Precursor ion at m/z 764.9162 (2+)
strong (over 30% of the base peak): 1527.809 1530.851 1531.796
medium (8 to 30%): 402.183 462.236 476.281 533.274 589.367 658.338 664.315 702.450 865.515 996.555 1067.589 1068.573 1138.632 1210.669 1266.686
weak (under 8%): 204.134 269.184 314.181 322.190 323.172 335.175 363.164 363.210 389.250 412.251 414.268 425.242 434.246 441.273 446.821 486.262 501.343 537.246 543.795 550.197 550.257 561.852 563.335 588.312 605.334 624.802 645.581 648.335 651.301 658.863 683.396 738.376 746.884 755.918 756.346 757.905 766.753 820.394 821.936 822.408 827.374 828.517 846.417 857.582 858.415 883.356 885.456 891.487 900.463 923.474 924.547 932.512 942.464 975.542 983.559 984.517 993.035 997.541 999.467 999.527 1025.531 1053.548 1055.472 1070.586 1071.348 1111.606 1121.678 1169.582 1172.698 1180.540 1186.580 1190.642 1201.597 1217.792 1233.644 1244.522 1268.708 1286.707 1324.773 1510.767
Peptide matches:
1. YVGAAAMYLISK(+86.04)R (prob. 0.90)
PTMs: hydroxyisobutyrylation on K12; Formula: C70H113N17O19S; Intensity explained: 26%; Protein match: Prostaglandin E synthase 2 (Ptges2, Q8BWM0); Protein's organism: Mus musculus; Order taken from the database: Y1-V2, K12-R13
Ion assignments:
389.250,y(2)
476.281,y(3)
589.367,y(4)
702.450,y(5)
865.515,y(6)
996.555,y(7)
1067.589,y(8)
1138.632,y(9)
605.334,y(10)^2
1266.686,y(11)
462.236,b(5)
533.274,b(6)
664.315,b(7)
827.374,b(8)
1053.548,b(10)
755.918,precursor-H2O^2

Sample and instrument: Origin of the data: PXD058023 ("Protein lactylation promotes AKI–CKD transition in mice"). The sample was obtained from Mus musculus. Sample conditions: material: kidney. The digestion used trypsin. Instrument: timsTOF Pro. Where isotope peaks gave a fragment's charge, it was converted to its singly charged m/z.